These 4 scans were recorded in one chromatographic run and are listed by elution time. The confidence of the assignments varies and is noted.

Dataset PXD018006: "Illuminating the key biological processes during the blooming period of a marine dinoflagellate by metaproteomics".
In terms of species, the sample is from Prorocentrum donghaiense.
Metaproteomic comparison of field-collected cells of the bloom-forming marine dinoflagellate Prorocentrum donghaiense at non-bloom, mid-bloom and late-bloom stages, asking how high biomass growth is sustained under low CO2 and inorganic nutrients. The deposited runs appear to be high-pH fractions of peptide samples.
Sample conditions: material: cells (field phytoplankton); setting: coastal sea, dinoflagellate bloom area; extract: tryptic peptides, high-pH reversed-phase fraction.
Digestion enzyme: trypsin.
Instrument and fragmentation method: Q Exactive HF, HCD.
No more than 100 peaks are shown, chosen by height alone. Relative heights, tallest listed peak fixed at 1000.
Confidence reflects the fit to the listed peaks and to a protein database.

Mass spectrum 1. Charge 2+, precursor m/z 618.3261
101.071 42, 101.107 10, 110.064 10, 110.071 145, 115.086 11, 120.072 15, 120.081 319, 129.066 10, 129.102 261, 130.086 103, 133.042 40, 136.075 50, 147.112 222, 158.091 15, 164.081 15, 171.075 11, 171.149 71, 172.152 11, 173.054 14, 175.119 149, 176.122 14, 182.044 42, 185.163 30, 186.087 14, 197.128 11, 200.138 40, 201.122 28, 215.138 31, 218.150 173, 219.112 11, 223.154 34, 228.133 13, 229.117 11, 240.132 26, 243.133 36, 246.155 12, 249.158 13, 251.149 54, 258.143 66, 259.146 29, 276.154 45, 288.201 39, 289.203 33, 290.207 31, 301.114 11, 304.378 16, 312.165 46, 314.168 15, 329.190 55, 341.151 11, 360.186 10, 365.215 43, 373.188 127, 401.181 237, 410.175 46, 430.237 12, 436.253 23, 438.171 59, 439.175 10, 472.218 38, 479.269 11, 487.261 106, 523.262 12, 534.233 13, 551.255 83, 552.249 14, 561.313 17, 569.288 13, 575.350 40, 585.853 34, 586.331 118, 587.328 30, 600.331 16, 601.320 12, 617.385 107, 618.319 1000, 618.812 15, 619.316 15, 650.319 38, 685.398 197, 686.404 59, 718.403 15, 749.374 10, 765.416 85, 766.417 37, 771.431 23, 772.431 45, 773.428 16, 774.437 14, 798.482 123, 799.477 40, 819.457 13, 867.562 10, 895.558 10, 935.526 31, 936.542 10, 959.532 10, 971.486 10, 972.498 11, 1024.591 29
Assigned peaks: 175.12 y1 +R, 329.19 y3 +PG, 430.24 y4 +T, 487.26 y5 +G, 586.33 y6 +V, 685.40 y7 +V, 798.48 y8 +I, 935.53 y9 +H, 173.05 b2 +DG, 301.11 b3 +Q, 438.17 b4 +H, 551.26 b5 +I, 650.32 b6 +V, 158.09 y1-NH3, 312.17 y3-NH3, 534.23 b5-NH3, 410.18 a4, 523.26 a5, 240.13 int. VGT-H2O, 258.14 int. VGT, 101.07 immonium Q, 110.07 immonium H, 176.12 y1+i, 439.18 b4+i, 686.40 y7+i
Candidates, best first:
- DGQHIVVGTPGR (confidence 75%)

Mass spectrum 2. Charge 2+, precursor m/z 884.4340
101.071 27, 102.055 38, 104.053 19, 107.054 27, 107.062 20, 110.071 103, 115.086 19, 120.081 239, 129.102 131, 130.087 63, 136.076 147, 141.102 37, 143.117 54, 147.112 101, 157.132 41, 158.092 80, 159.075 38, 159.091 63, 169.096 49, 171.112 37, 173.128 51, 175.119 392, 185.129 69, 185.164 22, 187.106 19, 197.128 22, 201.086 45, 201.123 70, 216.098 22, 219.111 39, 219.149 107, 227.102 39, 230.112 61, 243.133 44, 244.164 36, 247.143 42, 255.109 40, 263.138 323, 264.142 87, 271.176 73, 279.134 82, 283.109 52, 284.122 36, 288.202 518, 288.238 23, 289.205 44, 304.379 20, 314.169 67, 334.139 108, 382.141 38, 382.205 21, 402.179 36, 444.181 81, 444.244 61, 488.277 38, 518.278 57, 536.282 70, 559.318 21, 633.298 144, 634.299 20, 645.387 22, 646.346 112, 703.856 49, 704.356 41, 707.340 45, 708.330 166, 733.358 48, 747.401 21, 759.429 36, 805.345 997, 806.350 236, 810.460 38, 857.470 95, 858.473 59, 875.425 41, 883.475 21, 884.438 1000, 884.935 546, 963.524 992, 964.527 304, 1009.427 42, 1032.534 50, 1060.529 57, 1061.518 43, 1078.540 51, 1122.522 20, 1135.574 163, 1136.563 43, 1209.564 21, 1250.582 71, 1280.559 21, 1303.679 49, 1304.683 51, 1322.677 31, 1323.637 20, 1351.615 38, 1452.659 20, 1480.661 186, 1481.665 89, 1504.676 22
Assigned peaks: 175.12 y1 +R, 288.20 y2 +L, 488.28 y4 +AE, 559.32 y5 +A, 646.35 y6 +S, 759.43 y7 +I, 963.52 y9 +GF, 1078.54 y10 +N[Deamidated], 1135.57 y11 +G, 1250.58 y12 +D, 703.86 y13^2 +R, 247.14 b2 +VF, 518.28 b4 +DR, 633.30 b5 +D, 805.35 b7 +GN[Deamidated], 1009.43 b9 +GF, 1122.52 b10 +I, 1209.56 b11 +S, 1351.62 b13 +AA, 1480.66 b14 +E, 158.09 y1-NH3, 271.18 y2-NH3, 1060.53 y10-H2O, 1061.52 y10-NH3, 1504.68 y14-NH3, 219.15 a2, 875.43 parent-H2O^2, 884.44 parent^2, 159.08 int. SA, 173.13 int. IS-CO, 201.09 int. AE, 201.12 int. IS, 230.11 int. SAA, 243.13 int. EL, 314.17 int. AEL, 444.18 int. DRDG, 102.06 immonium E, 120.08 immonium F, 289.21 y2+i, 634.30 b5+i, 704.36 y13^2+i, 806.35 b7+i, 884.94 parent^2+i, 964.53 y9+i, 1481.67 b14+i
Candidates, best first:
- VFDRDGN[Deamidated]GFISAAELR (confidence 99%)
PTMs: deamidation on N7; Cleavages seen: 13 of 15; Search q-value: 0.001

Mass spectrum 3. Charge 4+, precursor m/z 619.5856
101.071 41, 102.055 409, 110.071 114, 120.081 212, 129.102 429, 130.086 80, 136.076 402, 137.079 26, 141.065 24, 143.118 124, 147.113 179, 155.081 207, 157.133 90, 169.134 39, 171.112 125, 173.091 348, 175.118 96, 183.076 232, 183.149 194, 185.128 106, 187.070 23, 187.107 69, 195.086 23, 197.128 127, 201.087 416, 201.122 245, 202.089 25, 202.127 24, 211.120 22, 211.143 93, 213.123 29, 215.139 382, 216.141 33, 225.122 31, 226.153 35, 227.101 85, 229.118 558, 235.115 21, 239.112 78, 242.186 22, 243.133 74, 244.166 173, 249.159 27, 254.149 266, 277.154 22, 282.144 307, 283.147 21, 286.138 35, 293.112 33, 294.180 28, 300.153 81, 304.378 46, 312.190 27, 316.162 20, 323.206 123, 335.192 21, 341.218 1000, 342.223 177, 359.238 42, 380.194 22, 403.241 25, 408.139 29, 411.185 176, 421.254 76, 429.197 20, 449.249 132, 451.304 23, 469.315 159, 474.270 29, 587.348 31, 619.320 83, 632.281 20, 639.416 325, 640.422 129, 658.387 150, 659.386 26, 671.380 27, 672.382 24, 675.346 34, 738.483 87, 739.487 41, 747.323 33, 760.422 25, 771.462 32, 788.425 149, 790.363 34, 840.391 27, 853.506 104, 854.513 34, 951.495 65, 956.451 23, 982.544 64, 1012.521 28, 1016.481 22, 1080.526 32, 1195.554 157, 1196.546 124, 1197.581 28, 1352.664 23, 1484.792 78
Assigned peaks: 147.11 y1 +K, 244.17 y2 +P, 341.22 y3 +P, 171.11 y3^2, 469.32 y4 +K, 639.42 y6 +GI, 738.48 y7 +V, 853.51 y8 +D, 982.54 y9 +E, 1484.79 y13, 201.09 b2 +EA, 300.15 b3 +V, 429.20 b4 +E, 129.10 y1-H2O, 130.09 y1-NH3, 226.15 y2-H2O, 323.21 y3-H2O, 451.30 y4-H2O, 183.08 b2-H2O, 282.14 b3-H2O, 411.19 b4-H2O, 102.06 a1, 173.09 a2, 183.15 int. LP-CO, 197.13 int. LT-H2O, 201.12 int. VE-CO, 211.12 int. TH-CO, 211.14 int. LP, 215.14 int. LT, 225.12 int. EL-H2O, 227.10 int. PE, 229.12 int. VE, 239.11 int. TH, 242.19 int. IK, 243.13 int. EL, 249.16 int. LY-CO, 277.15 int. LY, 293.11 int. YE, 294.18 int. PLT-H2O, 312.19 int. PLT, 408.14 int. YED, 449.25 int. PLTH, 675.35 int. PLTHPE, 110.07 immonium H, 136.08 immonium Y, 137.08 immonium Y+i, 202.09 b2+i, 202.13 int. VE-CO+i, 216.14 int. LT+i, 283.15 b3-H2O+i, 342.22 y3+i, 640.42 y6+i, 739.49 y7+i, 854.51 y8+i
Candidates, best first:
- EAVELPLTHPELYEDVGIKPPK via the M+1 peak (confidence 99%)
PTMs: none; Cleavages seen: 12 of 21; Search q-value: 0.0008

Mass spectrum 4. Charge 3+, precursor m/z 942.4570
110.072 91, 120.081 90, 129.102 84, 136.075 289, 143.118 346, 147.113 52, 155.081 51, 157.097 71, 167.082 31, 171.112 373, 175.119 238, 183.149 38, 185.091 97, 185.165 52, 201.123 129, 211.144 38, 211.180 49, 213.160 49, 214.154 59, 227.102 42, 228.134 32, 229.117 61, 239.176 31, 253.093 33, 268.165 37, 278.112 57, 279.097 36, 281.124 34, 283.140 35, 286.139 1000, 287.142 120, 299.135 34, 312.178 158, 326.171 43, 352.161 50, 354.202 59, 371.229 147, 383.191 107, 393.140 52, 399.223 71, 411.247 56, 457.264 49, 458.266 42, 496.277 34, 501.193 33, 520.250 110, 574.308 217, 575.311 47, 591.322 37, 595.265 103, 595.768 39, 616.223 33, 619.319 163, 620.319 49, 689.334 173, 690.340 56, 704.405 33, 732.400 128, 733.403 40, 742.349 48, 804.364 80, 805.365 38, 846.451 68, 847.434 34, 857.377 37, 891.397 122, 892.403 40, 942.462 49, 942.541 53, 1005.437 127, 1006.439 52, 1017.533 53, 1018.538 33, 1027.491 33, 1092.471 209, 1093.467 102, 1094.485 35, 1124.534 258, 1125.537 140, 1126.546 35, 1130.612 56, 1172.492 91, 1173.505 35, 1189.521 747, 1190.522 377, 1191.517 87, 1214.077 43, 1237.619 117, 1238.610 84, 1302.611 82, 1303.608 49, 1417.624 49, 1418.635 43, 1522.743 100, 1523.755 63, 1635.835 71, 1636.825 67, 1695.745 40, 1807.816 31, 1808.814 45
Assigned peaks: 175.12 y1 +R, 312.18 y2 +H, 411.25 y3 +V, 574.31 y4 +Y, 689.33 y5 +D, 804.36 y6 +D, 891.40 y7 +S, 1005.44 y8 +N, 1092.47 y9 +S, 1189.52 y10 +P, 595.27 y10^2, 1302.61 y11 +L, 1417.62 y12 +D, 1807.82 y15 +INY, 171.11 b2 +GL, 286.14 b3 +D, 399.22 b4 +L, 496.28 b5 +P, 1017.53 b10, 1130.61 b11 +I, 1522.74 b14 +NYD, 1635.84 b15 +L, 1172.49 y10-NH3, 143.12 a2, 371.23 a4, 155.08 int. PG, 157.10 int. PS-CO, 167.08 int. PS-H2O, 183.15 int. LP-CO, 185.09 int. PS, 185.17 int. VI-CO, 201.12 int. LD-CO, 211.14 int. LP, 213.16 int. VI, 228.13 int. IN, 229.12 int. LD, 253.09 int. DH, 268.17 int. LPG, 278.11 int. NY, 279.10 int. YD, 281.12 int. PSN-H2O, 299.14 int. PSN, 326.17 int. DLP, 352.16 int. DHV, 383.19 int. DLPG, 393.14 int. NYD, 501.19 int. PSNSD, 520.25 int. PGIDH, 616.22 int. PSNSDD, 619.32 int. PGIDHV, 110.07 immonium H, 136.08 immonium Y, 287.14 b3+i, 575.31 y4+i, 595.77 y10^2+i, 620.32 int. PGIDHV+i, 690.34 y5+i, 805.37 y6+i, 892.40 y7+i, 1006.44 y8+i, 1018.54 b10+i, 1093.47 y9+i, 1173.51 y10-NH3+i, 1190.52 y10+i, 1191.52 y10+2i, 1303.61 y11+i, 1418.64 y12+i, 1523.76 b14+i, 1636.83 b15+i, 1808.81 y15+i
Candidates, best first:
- GLDLPGIDHVINYDLPSNSDDYVHR via the M+1 peak (confidence 99%)
PTMs: none; Cleavages seen: 18 of 24; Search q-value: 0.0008